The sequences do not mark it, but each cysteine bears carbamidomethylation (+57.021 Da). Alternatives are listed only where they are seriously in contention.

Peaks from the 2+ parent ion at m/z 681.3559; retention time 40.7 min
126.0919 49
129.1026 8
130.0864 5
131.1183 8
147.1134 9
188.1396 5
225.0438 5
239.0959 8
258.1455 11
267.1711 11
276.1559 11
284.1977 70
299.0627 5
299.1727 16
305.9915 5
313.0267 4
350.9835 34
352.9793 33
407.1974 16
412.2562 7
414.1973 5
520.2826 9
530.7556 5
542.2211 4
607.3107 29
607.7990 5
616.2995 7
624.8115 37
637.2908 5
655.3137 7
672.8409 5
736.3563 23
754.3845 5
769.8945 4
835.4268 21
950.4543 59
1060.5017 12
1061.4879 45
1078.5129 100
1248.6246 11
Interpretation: [Acetyl]-IKQDVESLMEK 50%; else IK[Acetyl]QDVESLMEK 45%
Organism: Homo sapiens | Neutral mass: 1360.697 Da
Ion assignments (best match):
126.0919 49 ?
129.1026 8 y1-18
130.0864 5 y1-17
131.1183 8 ?
147.1134 9 y1
188.1396 5 ?
225.0438 5 ?
239.0959 8 ?
258.1455 11 y2-18
267.1711 11 b2-17
276.1559 11 y2
284.1977 70 b2
299.0627 5 ?
299.1727 16 ?
305.9915 5 ?
313.0267 4 ?
350.9835 34 ?
352.9793 33 ?
407.1974 16 y3
412.2562 7 b3
414.1973 5 ?
520.2826 9 y4
530.7556 5 y9-18^2+
542.2211 4 ?
607.3107 29 y5
607.7990 5 ?
616.2995 7 ?
624.8115 37 ?
637.2908 5 ?
655.3137 7 ?
672.8409 5 prec-17^2+
736.3563 23 y6
754.3845 5 ?
769.8945 4 ?
835.4268 21 y7
950.4543 59 y8
1060.5017 12 y9-18
1061.4879 45 y9-17
1078.5129 100 y9
1248.6246 11 ?

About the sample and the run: The sample under study is from Homo sapiens. The proteins underwent trypsin digestion. The fragments were produced by HCD.